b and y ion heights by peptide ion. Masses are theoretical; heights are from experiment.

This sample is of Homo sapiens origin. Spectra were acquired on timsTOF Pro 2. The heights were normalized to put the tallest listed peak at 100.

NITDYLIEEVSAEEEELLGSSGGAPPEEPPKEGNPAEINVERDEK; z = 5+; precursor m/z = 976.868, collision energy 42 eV
276.155	87	y2+
607.272	100	b5+
676.326	66	y5+
720.356	85	b6+
833.440	34	b7+
961.484	83	y17++
962.483	85	b8+
1091.526	42	b9+
1139.053	85	y20++
1190.594	40	b10+
1277.626	19	b11+
1280.120	71	y24++

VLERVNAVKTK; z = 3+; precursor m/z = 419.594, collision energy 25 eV
213.160	13	b2+
248.160	16	y2+
249.655	3	b4++
273.684	17	y5++
330.706	12	y6++
342.202	14	b3+
376.255	11	y3+
391.730	19	b7++
441.264	11	b8++
458.290	10	y8++
475.324	11	y4+
498.303	12	b4+
505.311	12	b9++
522.812	50	y9++
546.361	12	y5+
555.835	12	b10++
579.354	100	y10++
597.372	8	b5+
660.404	7	y6+
711.415	6	b6+
759.472	8	y7+
782.452	28	b7+
881.520	12	b8+
915.573	4	y8+

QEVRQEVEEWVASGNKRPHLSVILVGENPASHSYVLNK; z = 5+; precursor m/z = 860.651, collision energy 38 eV
374.240	56	y3+
430.735	81	y7++
474.251	72	y8++
499.749	84	b8++
558.296	68	y10++
564.270	69	b9++
615.317	100	y11++
636.372	44	y5+
657.310	68	b10++
706.844	88	b11++
708.349	60	y13++
723.404	51	y6+
757.884	47	y14++
814.426	50	y15++
860.462	57	y7+
935.458	55	b16++
947.495	88	y8+
998.490	55	b8+
1018.532	63	y9+
1115.584	48	y10+
1127.533	16	b9+
1230.623	57	b21++
1313.612	33	b10+
1415.691	27	y13+

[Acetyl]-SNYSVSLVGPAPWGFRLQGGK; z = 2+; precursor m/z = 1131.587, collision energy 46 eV
494.188	39	b4+
502.298	62	y5+
658.399	16	y6+
680.289	86	b6+
793.373	35	b7+
805.468	100	y7+
862.489	81	y8+
1117.552	43	b11+
1145.621	27	y10+
1370.733	44	y13+